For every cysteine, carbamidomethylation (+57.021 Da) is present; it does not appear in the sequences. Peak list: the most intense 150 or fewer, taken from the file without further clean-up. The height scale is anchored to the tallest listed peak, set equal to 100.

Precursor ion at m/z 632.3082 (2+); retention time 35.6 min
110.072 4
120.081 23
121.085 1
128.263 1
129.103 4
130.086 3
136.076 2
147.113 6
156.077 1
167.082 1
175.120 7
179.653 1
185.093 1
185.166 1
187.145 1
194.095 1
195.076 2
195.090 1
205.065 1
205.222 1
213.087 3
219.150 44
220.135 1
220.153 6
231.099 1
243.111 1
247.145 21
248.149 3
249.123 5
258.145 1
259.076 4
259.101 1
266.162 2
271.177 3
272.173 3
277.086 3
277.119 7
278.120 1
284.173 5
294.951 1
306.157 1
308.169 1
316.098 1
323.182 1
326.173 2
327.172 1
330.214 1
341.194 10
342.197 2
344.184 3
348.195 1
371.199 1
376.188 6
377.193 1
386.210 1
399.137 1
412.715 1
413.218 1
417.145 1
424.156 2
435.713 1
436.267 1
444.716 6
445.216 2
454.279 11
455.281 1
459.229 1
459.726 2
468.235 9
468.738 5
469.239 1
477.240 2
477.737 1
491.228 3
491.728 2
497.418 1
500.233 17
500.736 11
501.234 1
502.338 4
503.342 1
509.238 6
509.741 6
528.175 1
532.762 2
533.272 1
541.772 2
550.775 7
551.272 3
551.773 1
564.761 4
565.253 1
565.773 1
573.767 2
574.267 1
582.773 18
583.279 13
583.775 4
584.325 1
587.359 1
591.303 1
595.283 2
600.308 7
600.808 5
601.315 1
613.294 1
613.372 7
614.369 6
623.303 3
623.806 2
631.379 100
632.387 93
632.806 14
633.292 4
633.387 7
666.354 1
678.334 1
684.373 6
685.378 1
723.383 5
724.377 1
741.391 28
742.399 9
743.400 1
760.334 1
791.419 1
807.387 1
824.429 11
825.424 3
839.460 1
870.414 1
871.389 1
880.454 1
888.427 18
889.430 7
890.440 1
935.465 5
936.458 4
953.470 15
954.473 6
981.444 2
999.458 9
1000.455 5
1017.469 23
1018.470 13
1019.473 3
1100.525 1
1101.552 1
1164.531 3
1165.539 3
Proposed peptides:
* VFEM(+15.99)GTELGHK [near certain]
Modifications: oxidation on M4; Molecular formula: C55H86N14O18S; Calculated monoisotopic mass: 1262.5965 Da; Error: +4.2 ppm; Intensity explained: 59%; Taxon: Homo sapiens; Residues the ladder does not order: T6-E7
Peaks accounted for: 219.150 [a2]; 741.391 [y7]; 120.081 [immonium F]; 1017.469 [y9]; 247.145 [b2]; 888.427 [y8]; 582.773 [y10++]; 500.233 [y9-H2O++]; 953.470 [y9-CH4SO]; 1018.470 [y9 13C]; 583.279 [y10++ 13C]; 500.736 [y9-H2O++ 13C]; 824.429 [y8-CH4SO]; 454.279 [y4]; 341.194 [y3]; 742.399 [y7 13C]; 999.458 [y9-H2O]; 277.119 [internal FE]; 600.308 [p-CH4SO++]; 889.430 [y8 13C]; 550.775 [y10-CH4SO++]; 376.188 [b3]; 954.473 [y9-CH4SO 13C]; 509.238 [y9++]; 509.741 [y9++ 13C]; 147.113 [y1]; 220.153 [a2 13C]; 444.716 [y8++]; 684.373 [y6]; 284.173 [y2]; 723.383 [y7-H2O]; 600.808 [p-CH4SO++ 13C]; 1000.455 [y9-H2O 13C]; 249.123 [internal FE-CO]; 259.076 [internal EM(+15.99)-H2O]; 129.103 [y1-H2O]; 583.775 [y10++ 13C2]; 110.072 [immonium H]; 277.086 [internal EM(+15.99)]; 1019.473 [y9 13C2]; 551.272 [y10-CH4SO++ 13C]; 623.303 [p-H2O++]; 1164.531 [y10]; 213.087 [internal TE-H2O]; 130.086 [y1-NH3]; 248.149 [b2 13C]; 1165.539 [y10 13C]; 344.184 [internal TEL]; 266.162 [y2-H2O]; 477.240 [y9-CH4SO++]; 445.216 [y8++ 13C]; 573.767 [y10-H2O++]; 326.173 [internal TEL-H2O]; 623.806 [p-H2O++ 13C]; 342.197 [y3 13C]; 424.156 [internal FEM(+15.99)]; 890.440 [y8 13C2]; 870.414 [y8-H2O]; 121.085 [immonium F 13C]; 574.267 [y10-H2O++ 13C]; 435.713 [y8-H2O++]; 685.378 [y6 13C]; 412.715 [y8-CH4SO++]; 501.234 [y9-H2O++ 13C2]; 455.281 [y4 13C]; 195.090 [internal GH]; 371.199 [y7++]; 231.099 [internal TE]; 743.400 [y7 13C2]; 413.218 [y8-CH4SO++ 13C]; 436.267 [y4-H2O]; 459.229 [b4-CH4SO]; 323.182 [y3-H2O]; 601.315 [p-CH4SO++ 13C2]; 666.354 [y6-H2O]; 377.193 [b3 13C]; 551.773 [y10-CH4SO++ 13C2]; 348.195 [a3]; 205.065 [internal M(+15.99)G]; 278.120 [internal FE 13C]

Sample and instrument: The sample derives from Homo sapiens. Precursors were fragmented using HCD.